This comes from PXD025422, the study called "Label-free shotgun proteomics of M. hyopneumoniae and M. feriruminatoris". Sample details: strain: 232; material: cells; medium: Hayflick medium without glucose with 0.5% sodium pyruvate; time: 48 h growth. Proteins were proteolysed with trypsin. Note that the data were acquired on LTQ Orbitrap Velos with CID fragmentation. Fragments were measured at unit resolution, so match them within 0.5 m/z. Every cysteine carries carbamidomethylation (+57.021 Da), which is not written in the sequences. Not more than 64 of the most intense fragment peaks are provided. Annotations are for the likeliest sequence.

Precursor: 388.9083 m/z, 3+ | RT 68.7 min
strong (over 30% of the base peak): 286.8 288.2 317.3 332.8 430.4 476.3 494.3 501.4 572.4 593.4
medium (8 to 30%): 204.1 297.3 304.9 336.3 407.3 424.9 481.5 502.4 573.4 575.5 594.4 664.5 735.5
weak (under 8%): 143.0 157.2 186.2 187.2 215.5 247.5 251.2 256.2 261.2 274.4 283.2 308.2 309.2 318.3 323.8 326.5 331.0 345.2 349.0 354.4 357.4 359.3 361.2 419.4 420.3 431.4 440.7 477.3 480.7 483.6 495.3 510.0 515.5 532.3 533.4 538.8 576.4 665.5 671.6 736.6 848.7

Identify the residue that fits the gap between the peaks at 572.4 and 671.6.
They sit 99.2 apart, and that matches valine (V) (residue mass 99.1).

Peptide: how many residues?
The peptide has 12 residues.

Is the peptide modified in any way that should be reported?
Nope.

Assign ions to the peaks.
572.4 -> y6, 332.8 -> b7^2, 501.4 -> y5, 593.4 -> b6, 430.4 -> y4, 286.8 -> y6^2, 476.3 -> b5-H2O, 288.2 -> b6-H2O^2, 494.3 -> b5, 317.3 -> y3, 424.9 -> b9^2, 336.3 -> y7^2, 481.5 -> b10^2, 664.5 -> b7, 575.5 -> b6-H2O, 573.4 -> y6+i, 297.3 -> b6^2, 594.4 -> b6+i, 204.1 -> y2 or b4^2, 735.5 -> b8, 407.3 -> b4, 502.4 -> y5+i, 477.3 -> b5-H2O+i, 251.2 -> y5^2, 495.3 -> b5+i, 431.4 -> y4+i, 665.5 -> b7+i, 510.0 -> b11^2, 308.2 -> b3, 848.7 -> b9, 187.2 -> y2-NH3, 671.6 -> y7, 576.4 -> b6-H2O+i, 736.6 -> b8+i, 186.2 -> y2-H2O

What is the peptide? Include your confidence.
HAVVSVAAILGK (high)

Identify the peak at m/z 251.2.
That's y5^2 at m/z 251.2, in other words the last 5 residues (AILGK), charge 2+.

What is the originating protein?
Dihydrolipoyl dehydrogenase (pdhD, Q600F1, Mesomycoplasma hyopneumoniae), residues 475 to 486.